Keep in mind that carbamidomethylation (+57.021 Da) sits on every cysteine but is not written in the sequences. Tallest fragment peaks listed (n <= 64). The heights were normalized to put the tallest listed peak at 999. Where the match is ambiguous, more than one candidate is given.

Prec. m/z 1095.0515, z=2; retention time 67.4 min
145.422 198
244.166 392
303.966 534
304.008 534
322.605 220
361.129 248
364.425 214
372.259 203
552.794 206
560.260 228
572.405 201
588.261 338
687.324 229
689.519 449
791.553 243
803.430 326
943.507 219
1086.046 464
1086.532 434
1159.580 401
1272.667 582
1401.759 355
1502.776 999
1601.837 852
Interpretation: STDGQVVTELNEITTNDKPK
Confidence: 90%
Mods: none | Chemical formula: C91H153N25O37 | Monoisotopic mass: 2188.0859 Da | Explained intensity: 63% | Backbone bonds with an ion: 9 of 19 | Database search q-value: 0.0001 | Observed mass: 2188.088 Da | Order not fixed by the main ion series: S1-D3, Q5-V6, T8-E9, N11-I13, T14-D17, P19-K20
Fragment ions:
244.166	y2
361.129	b4
372.259	y3
588.261	b6
687.324	b7
803.430	y7
943.507	y17²⁺
1086.046	precursor-H2O²⁺
1086.532	precursor-NH3²⁺
1159.580	y10
1272.667	y11
1502.776	y13
1601.837	y14

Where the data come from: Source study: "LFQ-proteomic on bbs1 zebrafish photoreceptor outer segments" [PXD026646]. Sample: Danio rerio. Recorded for this sample: material: photoreceptor outer segments (retina); genotype: bbs1 knockout; time: adult, 5 months; extract: sucrose gradient enriched outer segments. Digest: trypsin. Mass spectrometer: Q Exactive HF. Fragmentation method: HCD.